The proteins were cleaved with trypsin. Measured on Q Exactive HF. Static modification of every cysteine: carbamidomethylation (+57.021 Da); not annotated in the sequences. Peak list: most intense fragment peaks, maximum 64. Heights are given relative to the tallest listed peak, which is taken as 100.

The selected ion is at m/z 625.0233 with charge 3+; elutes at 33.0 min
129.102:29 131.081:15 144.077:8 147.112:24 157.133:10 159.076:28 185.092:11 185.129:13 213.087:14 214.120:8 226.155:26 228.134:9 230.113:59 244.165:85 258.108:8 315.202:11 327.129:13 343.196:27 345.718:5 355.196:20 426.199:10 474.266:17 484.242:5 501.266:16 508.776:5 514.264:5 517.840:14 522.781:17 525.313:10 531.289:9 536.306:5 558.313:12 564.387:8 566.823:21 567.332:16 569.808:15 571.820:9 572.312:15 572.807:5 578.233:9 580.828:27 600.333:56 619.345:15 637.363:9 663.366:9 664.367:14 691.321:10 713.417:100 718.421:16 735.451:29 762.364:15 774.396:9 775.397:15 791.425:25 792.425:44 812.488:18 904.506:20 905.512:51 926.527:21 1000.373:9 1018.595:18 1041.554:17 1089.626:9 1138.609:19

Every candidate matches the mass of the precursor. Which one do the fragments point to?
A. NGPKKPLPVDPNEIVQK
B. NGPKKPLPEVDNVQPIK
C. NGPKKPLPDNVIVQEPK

Best fit: C

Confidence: very strong, 99%
Fragment assignments:
m/z 129.102: y1-H2O
m/z 144.077: a2
m/z 147.112: y1
m/z 185.092: internal PD-CO
m/z 213.087: internal PD
m/z 214.120: internal NV
m/z 226.155: y2-H2O
m/z 228.134: internal VQ
m/z 244.165: y2
m/z 258.108: internal QE
m/z 327.129: internal PDN
m/z 355.196: y3-H2O
m/z 426.199: internal PDNV
m/z 474.266: b9++
m/z 484.242: y4-NH3
m/z 501.266: y4
m/z 522.781: b10-NH3++
m/z 525.313: b5
m/z 531.289: b10++
m/z 564.387: internal PKKPL
m/z 569.808: y10++
m/z 571.820: b11-H2O++
m/z 572.312: b11-NH3++
m/z 580.828: b11++
m/z 600.333: y5
m/z 619.345: parent-NH3+++
m/z 637.363: b12++
m/z 713.417: y6
m/z 718.421: b7-NH3
m/z 735.451: b7
m/z 812.488: y7
m/z 926.527: y8
m/z 1041.554: y9
m/z 1138.609: y10
Probable second peptide in the scan: SAALIQQSTTVK (2+), giving b2 159.076, b3 230.113, b4 343.196, y6 663.366, y7 791.425, y8 904.506